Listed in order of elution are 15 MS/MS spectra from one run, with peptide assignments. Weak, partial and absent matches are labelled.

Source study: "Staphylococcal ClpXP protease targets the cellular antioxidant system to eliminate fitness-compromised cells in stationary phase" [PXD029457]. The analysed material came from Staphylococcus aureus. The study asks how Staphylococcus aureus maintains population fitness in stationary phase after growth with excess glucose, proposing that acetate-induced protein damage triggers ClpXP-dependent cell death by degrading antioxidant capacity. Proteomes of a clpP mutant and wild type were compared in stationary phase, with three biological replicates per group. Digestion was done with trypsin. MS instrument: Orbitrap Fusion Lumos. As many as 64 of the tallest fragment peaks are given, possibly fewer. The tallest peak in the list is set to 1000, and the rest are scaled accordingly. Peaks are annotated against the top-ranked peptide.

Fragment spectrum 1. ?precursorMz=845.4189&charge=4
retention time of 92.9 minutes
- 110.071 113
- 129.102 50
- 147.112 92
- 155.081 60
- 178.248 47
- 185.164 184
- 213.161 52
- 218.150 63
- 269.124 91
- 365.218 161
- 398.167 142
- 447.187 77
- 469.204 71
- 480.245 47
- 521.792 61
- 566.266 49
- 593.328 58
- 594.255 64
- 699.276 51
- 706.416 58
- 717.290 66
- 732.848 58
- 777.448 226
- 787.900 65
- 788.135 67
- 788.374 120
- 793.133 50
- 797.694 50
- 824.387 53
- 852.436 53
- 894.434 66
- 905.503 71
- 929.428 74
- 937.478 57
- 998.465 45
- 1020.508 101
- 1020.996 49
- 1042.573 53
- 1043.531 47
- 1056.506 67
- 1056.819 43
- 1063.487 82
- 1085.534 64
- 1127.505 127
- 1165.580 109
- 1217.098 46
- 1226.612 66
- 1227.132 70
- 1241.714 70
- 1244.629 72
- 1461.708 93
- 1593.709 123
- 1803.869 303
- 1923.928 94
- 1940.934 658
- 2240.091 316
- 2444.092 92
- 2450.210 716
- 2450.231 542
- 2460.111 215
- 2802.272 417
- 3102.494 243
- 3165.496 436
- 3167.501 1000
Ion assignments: H immonium 110.071 | y1-H2O 129.102 | y1 147.112 | int(PG) 155.081 | a2 185.164 | b2 213.161 | y2 218.150 | int(PGN) 269.124 | y3 365.218 | int(PGNE) 398.167 | int(PGNEA) 469.204 | y4 480.245 | y9^2 521.792 | y5 593.328 | y6 706.416 | y7 777.448 | b17-H2O^2 894.434 | y8 905.503 | b9 929.428 | y18^2 1020.508 | y9 1042.573 | y22-NH3^2 1217.098 | y11-H2O 1226.612 | y11 1244.629 | y16 1803.869 | y17-NH3 1923.928 | y17 1940.934 | y20 2240.091 | y22 2450.210 | y29-CH4SO 3102.494
Proposed sequence: VIPGNEAM(+15.99)TPIAEVHTEISESDHQAILDFAK
Posterior probability: 85%
Also possible: VIP(+15.99)GNEAMTPIAEVHTEISESDHQAILDFAK (confidence 10%)
Too few site-determining ions to place the modification firmly.
Mass error: +0.5 ppm | Intensity explained: 49% | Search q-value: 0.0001 | Cleavage: one end was not made by the enzyme | Order not shown by the fragments: V1-I2, P3-T9, P10-I11, A12-E13, T16-E20, S21-D22

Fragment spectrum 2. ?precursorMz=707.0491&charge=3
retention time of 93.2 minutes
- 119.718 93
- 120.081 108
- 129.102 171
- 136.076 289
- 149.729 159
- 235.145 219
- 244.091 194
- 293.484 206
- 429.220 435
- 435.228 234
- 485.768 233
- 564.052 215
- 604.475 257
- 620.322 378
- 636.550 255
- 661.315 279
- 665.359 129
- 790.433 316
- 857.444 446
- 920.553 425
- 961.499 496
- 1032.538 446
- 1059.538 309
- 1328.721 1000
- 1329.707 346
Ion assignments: y1-H2O 129.102 | Y immonium 136.076 | b7-H2O^2 429.220 | b3 435.228 | b8-H2O^2 485.768 | y6 620.322 | b5 661.315 | b12^2 665.359 | y8 790.433 | b7-H2O 857.444 | y10 961.499 | y11 1032.538 | y14-NH3 1328.721 | b12 1329.707
Proposed sequence: K(+42.01)TYPEITLVAGNVATAEATK
Posterior probability: 35%

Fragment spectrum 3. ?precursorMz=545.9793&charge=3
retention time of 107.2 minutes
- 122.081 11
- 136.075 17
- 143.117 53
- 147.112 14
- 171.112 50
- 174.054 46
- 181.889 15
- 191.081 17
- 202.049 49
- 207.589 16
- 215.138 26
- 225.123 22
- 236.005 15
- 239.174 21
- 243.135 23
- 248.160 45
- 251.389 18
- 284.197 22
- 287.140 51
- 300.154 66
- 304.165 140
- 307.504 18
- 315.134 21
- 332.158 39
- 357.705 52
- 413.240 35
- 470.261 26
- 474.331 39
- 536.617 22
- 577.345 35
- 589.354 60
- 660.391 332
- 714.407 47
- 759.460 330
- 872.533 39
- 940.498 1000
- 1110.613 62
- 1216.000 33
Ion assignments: a2 143.117 | b2 171.112 | int(IE-CO) 215.138 | int(IE-H2O) 225.123 | int(IE) 243.135 | b3 284.197 | int(GIE) 300.154 | y5^2 357.705 | b4 413.240 | y4 577.345 | y5 714.407 | y7 940.498 | y9 1110.613
Proposed sequence: LGIELGIPEHLVW(+3.99)R
Posterior probability: 85%
Mass error: +1.0 ppm | Intensity explained: 51% | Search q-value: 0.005 | Order not shown by the fragments: L1-G2, G6-I7, P8-E9, L11-R14

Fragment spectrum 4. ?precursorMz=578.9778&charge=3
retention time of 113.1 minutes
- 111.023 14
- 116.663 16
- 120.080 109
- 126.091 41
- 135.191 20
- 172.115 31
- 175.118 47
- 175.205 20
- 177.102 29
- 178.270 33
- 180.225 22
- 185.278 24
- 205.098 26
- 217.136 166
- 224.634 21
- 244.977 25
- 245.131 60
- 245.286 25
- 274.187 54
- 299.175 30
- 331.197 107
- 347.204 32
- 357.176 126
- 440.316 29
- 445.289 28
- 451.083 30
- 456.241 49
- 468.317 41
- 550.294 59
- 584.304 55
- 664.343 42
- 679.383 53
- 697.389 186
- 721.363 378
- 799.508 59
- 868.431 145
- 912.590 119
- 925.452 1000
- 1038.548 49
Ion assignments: F immonium 120.080 | K(ac)-NH3 immonium 126.091 | y1 175.118 | int(GF-CO) 177.102 | int(GF) 205.098 | y2 274.187 | b3 357.176 | b4 456.241 | y4 550.294 | b5 584.304 | y5 664.343 | b6-H2O 679.383 | b6 697.389 | y6 721.363 | y7 868.431 | y8 925.452
Proposed sequence: GEK(+42.01)VQLIGFGNFEVR
Posterior probability: 85%
Mass error: +0.9 ppm | Intensity explained: 71% | Order not shown by the fragments: G1-K3, F12-E13

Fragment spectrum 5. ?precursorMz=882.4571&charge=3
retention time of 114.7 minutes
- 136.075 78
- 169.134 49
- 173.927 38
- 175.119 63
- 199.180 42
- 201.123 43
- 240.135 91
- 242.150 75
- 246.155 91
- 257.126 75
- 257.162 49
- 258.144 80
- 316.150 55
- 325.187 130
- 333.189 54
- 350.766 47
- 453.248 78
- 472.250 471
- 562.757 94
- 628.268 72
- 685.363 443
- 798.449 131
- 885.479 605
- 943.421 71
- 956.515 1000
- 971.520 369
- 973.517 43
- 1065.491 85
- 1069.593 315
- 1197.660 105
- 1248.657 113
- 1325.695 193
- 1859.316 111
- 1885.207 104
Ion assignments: Y immonium 136.075 | y1 175.119 | int(VT) 201.123 | b3-H2O 240.135 | int(QL) 242.150 | y2 246.155 | int(QQ) 257.126 | b3 258.144 | int(TVD) 316.150 | int(PVQ) 325.187 | int(PVQQ) 453.248 | y4 472.250 | y6 685.363 | y7 798.449 | y8 885.479 | y9 956.515 | y10 1069.593 | y11 1197.660
Proposed sequence: GVTVDYYGAPTPVQQLASINVPEAR
Posterior probability: 90%
Mass error: -0.1 ppm | Intensity explained: 72% | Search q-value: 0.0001 | Cleavage: one end was not made by the enzyme | Order not shown by the fragments: G1-T3, V4-Q14, N20-V21, P22-E23

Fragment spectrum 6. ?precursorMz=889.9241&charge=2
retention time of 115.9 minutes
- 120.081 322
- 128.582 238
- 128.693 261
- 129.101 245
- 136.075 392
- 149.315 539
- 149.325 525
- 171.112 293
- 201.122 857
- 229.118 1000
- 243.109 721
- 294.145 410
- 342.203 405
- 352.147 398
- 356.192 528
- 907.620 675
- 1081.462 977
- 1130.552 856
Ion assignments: y1-H2O 129.101 | a2 201.122 | b2 229.118 | y2 294.145 | b3 342.203 | y9 1081.462 | y10-CH4SO 1130.552
Proposed sequence: DLIN(+0.98)QLVDEDVTEM(+15.99)K
Posterior probability: 25%
Also possible: DLINQ(+0.98)LVDEDVTEM(+15.99)K (confidence 5%)

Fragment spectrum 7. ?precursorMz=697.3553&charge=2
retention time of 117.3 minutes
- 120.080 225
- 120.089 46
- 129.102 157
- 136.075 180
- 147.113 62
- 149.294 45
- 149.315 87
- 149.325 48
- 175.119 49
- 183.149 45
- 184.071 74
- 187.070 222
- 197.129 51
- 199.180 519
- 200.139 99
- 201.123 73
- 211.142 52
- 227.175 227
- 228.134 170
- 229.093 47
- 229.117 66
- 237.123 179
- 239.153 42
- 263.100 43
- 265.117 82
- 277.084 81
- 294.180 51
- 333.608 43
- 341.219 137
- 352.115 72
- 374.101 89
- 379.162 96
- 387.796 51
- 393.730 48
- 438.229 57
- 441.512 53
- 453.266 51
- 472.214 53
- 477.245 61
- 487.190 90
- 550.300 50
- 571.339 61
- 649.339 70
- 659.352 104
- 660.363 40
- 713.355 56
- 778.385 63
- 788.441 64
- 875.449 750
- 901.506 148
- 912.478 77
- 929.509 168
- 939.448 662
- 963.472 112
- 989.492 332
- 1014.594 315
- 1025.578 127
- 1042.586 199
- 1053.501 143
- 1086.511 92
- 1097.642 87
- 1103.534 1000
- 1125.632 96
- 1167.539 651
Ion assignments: a2 199.180 | b2 227.175 | b3 341.219 | y3 374.101 | b4-NH3 438.229 | y4 487.190 | y6 713.355 | y8-CH4SO 875.449 | y8 939.448 | y9-CH4SO 989.492 | y9 1053.501 | y10-CH4SO 1103.534 | y10 1167.539
Proposed sequence: LLNNPELLLM(+15.99)EG, carrying a sodium ion in place of a proton (+21.982 Da) at an undetermined site
Posterior probability: 90%

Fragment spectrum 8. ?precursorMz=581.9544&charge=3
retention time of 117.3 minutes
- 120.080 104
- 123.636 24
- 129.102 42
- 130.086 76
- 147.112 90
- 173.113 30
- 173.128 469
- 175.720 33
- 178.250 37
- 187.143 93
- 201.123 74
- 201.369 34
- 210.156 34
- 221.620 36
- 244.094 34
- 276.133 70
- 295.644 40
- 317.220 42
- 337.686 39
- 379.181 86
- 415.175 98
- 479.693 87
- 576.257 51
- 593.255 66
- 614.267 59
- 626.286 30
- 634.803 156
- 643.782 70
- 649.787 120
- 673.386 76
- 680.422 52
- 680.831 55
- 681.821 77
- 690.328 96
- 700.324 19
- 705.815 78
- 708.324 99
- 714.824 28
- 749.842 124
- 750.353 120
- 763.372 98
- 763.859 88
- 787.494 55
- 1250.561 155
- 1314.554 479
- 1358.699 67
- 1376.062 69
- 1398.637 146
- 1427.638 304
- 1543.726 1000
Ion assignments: F immonium 120.080 | y1-H2O 129.102 | y1-NH3 130.086 | y1 147.112 | a2 173.128 | b2 201.123 | int(NE) 244.094 | int(FQ) 276.133 | y3 317.220 | y11-NH3^2 626.286 | y11^2 634.803 | y6 673.386 | y12-NH3^2 690.328 | y13-H2O^2 763.372 | y13-NH3^2 763.859 | b11 1314.554 | b12 1427.638 | y13 1543.726
Proposed sequence: SIFQISDEINELAVK and a calcium ion in place of two protons (+37.947 Da), position not fixed by the fragments
Posterior probability: 40%

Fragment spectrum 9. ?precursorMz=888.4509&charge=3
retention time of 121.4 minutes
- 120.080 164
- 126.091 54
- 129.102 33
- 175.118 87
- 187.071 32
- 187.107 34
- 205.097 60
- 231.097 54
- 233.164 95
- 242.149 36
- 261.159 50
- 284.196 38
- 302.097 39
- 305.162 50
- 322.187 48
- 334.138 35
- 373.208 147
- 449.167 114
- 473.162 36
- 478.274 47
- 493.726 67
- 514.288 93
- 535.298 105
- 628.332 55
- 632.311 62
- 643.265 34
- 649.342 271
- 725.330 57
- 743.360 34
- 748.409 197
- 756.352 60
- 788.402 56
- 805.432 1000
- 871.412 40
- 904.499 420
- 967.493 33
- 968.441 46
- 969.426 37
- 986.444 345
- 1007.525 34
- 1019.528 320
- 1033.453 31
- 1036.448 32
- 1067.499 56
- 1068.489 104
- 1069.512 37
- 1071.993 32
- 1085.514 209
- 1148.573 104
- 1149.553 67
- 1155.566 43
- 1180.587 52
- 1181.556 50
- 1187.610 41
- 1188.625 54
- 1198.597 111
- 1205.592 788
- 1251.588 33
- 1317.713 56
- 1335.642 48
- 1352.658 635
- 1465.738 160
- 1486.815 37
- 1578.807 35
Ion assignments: F immonium 120.080 | K(ac)-NH3 immonium 126.091 | y1 175.118 | int(GE) 187.071 | int(FG) 205.097 | b2 231.097 | int(IF-CO) 233.164 | int(IF) 261.159 | int(LK(+42.01)) 284.196 | int(GED) 302.097 | y2-NH3 305.162 | y2 322.187 | int(FGE) 334.138 | int(FGED) 449.167 | int(NDQD) 473.162 | y4 478.274 | b8^2 493.726 | b4 514.288 | y5 535.298 | b5 628.332 | y6-NH3 632.311 | y6 649.342 | b6 743.360 | y7 748.409 | y8-NH3 788.402 | y8 805.432 | b7 871.412 | y9 904.499 | b8-H2O 968.441 | b8-NH3 969.426 | b8 986.444 | y10 1019.528 | b9-H2O 1067.499 | b9-NH3 1068.489 | b9 1085.514 | y11 1148.573 | b10-H2O 1180.587 | b10 1198.597 | y12 1205.592 | y13-NH3 1335.642 | y13 1352.658 | y14 1465.738
Proposed sequence: TELK(+42.01)NDQDVLIFGEDVGVNGGVFR
Posterior probability: 90%
Mass error: +2.6 ppm | Intensity explained: 86% | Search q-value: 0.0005 | Order not shown by the fragments: T1-E2, L3-K4, G21-V22

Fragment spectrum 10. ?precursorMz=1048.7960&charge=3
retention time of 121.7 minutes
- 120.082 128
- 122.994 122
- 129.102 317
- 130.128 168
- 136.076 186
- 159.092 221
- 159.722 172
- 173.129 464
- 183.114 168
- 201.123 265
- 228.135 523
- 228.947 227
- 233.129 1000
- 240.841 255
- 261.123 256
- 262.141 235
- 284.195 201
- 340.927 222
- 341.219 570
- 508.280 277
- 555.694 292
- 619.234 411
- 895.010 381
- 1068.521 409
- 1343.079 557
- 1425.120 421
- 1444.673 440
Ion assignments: F immonium 120.082 | y1-H2O 129.102 | Y immonium 136.076 | W immonium 159.092 | a2 173.129 | b2-H2O 183.114 | b2 201.123 | y2 262.141 | y4 508.280 | int(PYEGGD) 619.234 | y8 1068.521
Proposed sequence: SLPYEGGDISFDNHWQDDWC(+57.02)TIFVDK
Posterior probability: 60%

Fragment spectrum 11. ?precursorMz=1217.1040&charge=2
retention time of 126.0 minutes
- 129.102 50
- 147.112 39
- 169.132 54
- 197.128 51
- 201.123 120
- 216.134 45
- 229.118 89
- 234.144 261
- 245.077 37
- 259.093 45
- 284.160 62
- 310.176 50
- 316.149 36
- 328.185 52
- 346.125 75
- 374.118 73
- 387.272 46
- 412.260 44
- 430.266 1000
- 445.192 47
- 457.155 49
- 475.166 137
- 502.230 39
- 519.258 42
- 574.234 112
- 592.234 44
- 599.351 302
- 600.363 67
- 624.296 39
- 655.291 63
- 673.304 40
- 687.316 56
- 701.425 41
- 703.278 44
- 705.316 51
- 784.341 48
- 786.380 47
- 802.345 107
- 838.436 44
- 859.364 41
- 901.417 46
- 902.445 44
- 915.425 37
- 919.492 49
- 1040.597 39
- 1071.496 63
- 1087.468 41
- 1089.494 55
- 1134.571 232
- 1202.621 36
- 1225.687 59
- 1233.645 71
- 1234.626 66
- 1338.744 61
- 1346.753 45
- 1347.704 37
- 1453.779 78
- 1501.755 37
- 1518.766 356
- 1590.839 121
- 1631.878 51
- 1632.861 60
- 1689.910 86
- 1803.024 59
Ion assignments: y1-H2O 129.102 | y1 147.112 | int(PV-CO) 169.132 | int(PV) 197.128 | a2 201.123 | y2-H2O 216.134 | b2 229.118 | y2 234.144 | int(DE) 245.077 | int(EE) 259.093 | int(PVS) 284.160 | b3-H2O 310.176 | int(VTD) 316.149 | b3 328.185 | int(TDE) 346.125 | int(DEE) 374.118 | y4-H2O 412.260 | y4 430.266 | int(VTDE) 445.192 | int(TDEE) 475.166 | y6 600.363 | b6-H2O 655.291 | b6 673.304 | y7 701.425 | b7-H2O 784.341 | b7 802.345 | y8-NH3 902.445 | b8 915.425 | y8 919.492 | b10 1087.468 | y10 1134.571 | y11 1233.645 | y12 1346.753 | y14-NH3 1501.755 | y14 1518.766 | y15 1631.878
Proposed sequence: EVVTDEEIGDIVSQW(+31.99)TGIPVSK
Posterior probability: 90%
Mass error: -1.0 ppm | Intensity explained: 67% | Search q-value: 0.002 | Order not shown by the fragments: E1-V2, T4-E6, G9-D10, S13-Q14, G17-I18, P19-V20

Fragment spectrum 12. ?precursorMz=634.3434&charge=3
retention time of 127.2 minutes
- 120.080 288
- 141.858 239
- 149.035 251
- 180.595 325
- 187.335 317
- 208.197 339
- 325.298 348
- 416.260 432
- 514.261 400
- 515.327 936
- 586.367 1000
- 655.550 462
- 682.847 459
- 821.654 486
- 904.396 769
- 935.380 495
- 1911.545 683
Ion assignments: F immonium 120.080 | y3 416.260 | y4 515.327 | y5 586.367 | b8 904.396
Proposed sequence: NFAEIEAEIANLAVK(+42.01)AR
Posterior probability: 40%

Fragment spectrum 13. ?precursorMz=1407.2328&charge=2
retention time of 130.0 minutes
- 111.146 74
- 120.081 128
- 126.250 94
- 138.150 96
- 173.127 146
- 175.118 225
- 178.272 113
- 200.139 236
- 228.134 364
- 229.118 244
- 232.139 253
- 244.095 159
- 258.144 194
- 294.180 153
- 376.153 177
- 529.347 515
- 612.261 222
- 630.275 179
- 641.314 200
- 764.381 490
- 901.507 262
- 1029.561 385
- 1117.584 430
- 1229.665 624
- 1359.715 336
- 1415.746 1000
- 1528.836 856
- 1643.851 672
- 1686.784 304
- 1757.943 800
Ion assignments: a2 173.127 | y1 175.118 | int(NL-CO) 200.139 | int(NL) 228.134 | int(ID) 229.118 | y2 232.139 | b3 258.144 | y5 529.347 | y9 901.507 | y10 1029.561 | y14 1415.746 | y15 1528.836 | y16 1643.851
Proposed sequence: SIGVGEGTENLIDLGELSQSGLDLALGR
Posterior probability: 90%
Mass error: +2.0 ppm | Intensity explained: 54% | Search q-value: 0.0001 | Cleavage: one end was not made by the enzyme | Order not shown by the fragments: S1-G3, V4-I12, G15-S18, S20-D23, L24-L26

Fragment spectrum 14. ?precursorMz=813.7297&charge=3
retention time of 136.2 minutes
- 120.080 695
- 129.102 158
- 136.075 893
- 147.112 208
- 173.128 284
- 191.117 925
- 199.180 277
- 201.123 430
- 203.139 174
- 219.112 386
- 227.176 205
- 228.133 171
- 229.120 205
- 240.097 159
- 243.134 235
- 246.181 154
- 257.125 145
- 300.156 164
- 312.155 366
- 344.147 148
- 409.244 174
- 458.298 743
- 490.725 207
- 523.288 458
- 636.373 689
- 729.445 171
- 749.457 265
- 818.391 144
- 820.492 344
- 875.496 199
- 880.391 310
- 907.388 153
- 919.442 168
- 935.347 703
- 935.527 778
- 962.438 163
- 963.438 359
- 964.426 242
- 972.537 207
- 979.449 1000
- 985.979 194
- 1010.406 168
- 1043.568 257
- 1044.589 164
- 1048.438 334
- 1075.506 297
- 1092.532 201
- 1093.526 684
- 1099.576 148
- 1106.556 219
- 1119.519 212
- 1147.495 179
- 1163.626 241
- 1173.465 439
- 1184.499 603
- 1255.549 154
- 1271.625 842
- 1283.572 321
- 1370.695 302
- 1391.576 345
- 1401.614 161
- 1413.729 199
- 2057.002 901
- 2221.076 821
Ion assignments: F immonium 120.080 | y1-H2O 129.102 | Y immonium 136.075 | y1 147.112 | a2 191.117 | b2 219.112 | y2 246.181 | int(LDA) 300.156 | int(VED) 344.147 | y3 409.244 | y4 523.288 | y5 636.373 | y6 749.457 | y7 820.492 | b8 935.347 | y8 935.527 | y17^2 985.979 | b9 1048.438 | b10 1147.495 | y10 1163.626 | b12 1391.576 | y19 2221.076
Proposed sequence: AFYSNSNEIVEDLDAIINYVK + a sodium ion in place of a proton (+21.982 Da) (site open)
Posterior probability: 90%

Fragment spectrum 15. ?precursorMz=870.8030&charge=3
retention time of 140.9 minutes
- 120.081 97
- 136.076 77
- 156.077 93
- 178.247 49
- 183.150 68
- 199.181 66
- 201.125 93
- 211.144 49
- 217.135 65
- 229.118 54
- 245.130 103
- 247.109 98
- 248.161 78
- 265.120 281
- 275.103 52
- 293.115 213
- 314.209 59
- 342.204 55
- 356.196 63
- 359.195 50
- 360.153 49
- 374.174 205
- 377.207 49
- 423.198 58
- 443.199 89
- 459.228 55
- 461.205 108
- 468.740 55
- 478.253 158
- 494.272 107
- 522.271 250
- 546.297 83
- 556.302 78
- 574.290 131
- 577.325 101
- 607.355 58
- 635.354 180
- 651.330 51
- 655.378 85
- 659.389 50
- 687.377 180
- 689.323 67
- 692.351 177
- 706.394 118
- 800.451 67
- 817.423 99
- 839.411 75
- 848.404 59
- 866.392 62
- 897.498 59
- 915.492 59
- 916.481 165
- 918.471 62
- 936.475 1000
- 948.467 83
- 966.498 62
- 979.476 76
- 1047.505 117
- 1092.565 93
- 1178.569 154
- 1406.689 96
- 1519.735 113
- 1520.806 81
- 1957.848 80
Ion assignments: Y immonium 136.076 | y1 156.077 | int(LSI) 314.209 | int(IDL) 342.204 | y3 356.196 | y5 556.302 | y6 655.378 | y8 897.498 | b9-H2O 918.471 | b9 936.475
Proposed sequence: AVPLPDDIDLSIISYTELVTVSLH
Posterior probability: 85%
Mass error: +1.2 ppm | Intensity explained: 23% | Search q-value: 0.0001 | Cleavage: one end was not made by the enzyme | Order not shown by the fragments: A1-D9, L10-T16, E17-L18, T20-V21, S22-L23